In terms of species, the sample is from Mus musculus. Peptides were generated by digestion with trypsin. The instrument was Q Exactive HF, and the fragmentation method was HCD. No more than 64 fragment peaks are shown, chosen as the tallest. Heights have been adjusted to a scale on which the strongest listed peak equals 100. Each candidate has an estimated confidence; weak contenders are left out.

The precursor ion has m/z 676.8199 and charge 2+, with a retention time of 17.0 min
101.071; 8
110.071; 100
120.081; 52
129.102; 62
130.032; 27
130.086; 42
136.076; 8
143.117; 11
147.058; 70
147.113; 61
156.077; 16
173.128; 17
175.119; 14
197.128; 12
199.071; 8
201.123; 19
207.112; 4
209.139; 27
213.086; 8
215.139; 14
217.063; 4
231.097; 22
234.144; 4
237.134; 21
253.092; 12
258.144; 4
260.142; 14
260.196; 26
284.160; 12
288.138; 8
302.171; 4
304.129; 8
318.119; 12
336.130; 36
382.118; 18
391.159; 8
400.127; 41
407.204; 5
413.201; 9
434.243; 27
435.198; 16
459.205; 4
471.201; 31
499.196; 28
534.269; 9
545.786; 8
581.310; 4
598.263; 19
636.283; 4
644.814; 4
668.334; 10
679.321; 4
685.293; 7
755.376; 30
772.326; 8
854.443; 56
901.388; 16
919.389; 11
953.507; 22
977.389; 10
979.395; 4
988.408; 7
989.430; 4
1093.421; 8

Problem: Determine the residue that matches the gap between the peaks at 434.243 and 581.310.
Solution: The gap comes to 147.067. The residue that fits is phenylalanine (F), residue mass 147.068.

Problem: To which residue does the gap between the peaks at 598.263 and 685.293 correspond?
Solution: That is a gap of 87.030, so it matches serine (S) (residue mass 87.032).

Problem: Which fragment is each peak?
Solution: 147.11 -> y1 +K; 260.20 -> y2 +I; 434.24 -> y3 +C[Propionamide]; 581.31 -> y4 +F; 668.33 -> y5 +S; 755.38 -> y6 +S; 854.44 -> y7 +V; 953.51 -> y8 +V; 545.79 -> y9^2 +H; 400.13 -> b3 +M[Oxidation]DH; 499.20 -> b4 +V; 598.26 -> b5 +V; 685.29 -> b6 +S; 772.33 -> b7 +S; 919.39 -> b8 +F; 129.10 -> y1-18; 130.09 -> y1-17; 199.07 -> b2-64; 336.13 -> b3-64; 382.12 -> b3-18; 435.20 -> b4-64; 534.27 -> b5-64; 901.39 -> b8-18; 471.20 -> a4; 644.81 -> precursor-64^2; 209.14 -> internal HV-28; 237.13 -> internal HV; 253.09 -> internal DH; 260.14 -> internal C[Propionamide]I-28; 288.14 -> internal C[Propionamide]I; 110.07 -> imm(H); 120.08 -> imm(F)

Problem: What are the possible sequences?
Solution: M[Oxidation]DHVVSSFC[Propionamide]IK
Confidence in the match: strong
Other candidates: none found

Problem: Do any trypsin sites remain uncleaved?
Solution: Missed cleavages: none.

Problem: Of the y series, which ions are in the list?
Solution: y1, y2, y3, y4, y5, y6, y7, y8 and y9.

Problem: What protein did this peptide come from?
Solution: NACHT, LRR and PYD domains-containing protein 3 (Nlrp3, Q8R4B8), residues 659 to 669.

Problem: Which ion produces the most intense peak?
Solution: For m/z 110.071, the assignment is imm(H): the immonium ion of histidine.